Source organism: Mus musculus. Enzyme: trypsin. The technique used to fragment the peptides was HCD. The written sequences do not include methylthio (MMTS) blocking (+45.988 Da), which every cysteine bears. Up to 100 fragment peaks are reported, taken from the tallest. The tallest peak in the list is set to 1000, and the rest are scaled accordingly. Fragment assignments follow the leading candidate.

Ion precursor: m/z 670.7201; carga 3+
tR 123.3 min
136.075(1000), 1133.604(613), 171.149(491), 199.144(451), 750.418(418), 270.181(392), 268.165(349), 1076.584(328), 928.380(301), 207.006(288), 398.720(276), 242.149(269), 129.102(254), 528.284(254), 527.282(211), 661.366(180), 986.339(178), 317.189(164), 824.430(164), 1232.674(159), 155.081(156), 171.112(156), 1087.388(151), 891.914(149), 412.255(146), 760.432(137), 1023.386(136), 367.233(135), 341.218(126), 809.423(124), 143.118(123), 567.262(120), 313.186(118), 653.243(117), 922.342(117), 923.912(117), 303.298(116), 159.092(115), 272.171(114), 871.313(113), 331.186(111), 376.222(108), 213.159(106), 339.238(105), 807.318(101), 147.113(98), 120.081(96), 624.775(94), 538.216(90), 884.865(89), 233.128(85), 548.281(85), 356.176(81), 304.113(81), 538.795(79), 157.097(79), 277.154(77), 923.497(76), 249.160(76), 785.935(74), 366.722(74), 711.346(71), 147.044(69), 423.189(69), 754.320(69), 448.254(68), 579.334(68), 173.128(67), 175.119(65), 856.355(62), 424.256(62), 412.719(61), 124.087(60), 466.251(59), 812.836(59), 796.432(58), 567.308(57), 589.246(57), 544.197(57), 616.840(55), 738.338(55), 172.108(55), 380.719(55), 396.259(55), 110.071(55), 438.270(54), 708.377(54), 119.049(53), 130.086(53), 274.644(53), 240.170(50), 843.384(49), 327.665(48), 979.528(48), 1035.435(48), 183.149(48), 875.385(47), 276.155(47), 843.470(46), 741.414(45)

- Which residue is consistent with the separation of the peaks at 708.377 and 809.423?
  It works out to 101.046, which fits threonine (T) (residue mass 101.048).

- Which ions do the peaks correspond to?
  175.119 [y1]; 272.171 [y2]; 466.251 [y4]; 579.334 [y5]; 708.377 [y6]; 809.423 [y7]; 979.528 [y9]; 1076.584 [y10]; 538.795 [y10^2]; 1133.604 [y11]; 567.308 [y11^2]; 1232.674 [y12]; 616.840 [y12^2]; 750.418 [y15^2]; 785.935 [y16^2]; 199.144 [b2]; 270.181 [b3]; 741.414 [y15-18^2]; 171.149 [a2]; 242.149 [internal AVA]; 268.165 [internal PGL]; 313.186 [internal AVAA]; 341.218 [internal VAVA]; 367.233 [internal PGLV]; 424.256 [internal PGLVG]; 110.071 [imm H]

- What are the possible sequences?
  VVAVAAPGLVGPGLTELGHPR
Chance of being right: 0.99
Other possibilities: none

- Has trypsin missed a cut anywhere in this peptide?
  None present.

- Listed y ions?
  y1, y2, y4, y5, y6, y7, y9, y10, y11, y12, y15 and y16.

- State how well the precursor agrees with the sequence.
  The error is -1.9 ppm, given a calculated m/z of 670.7213.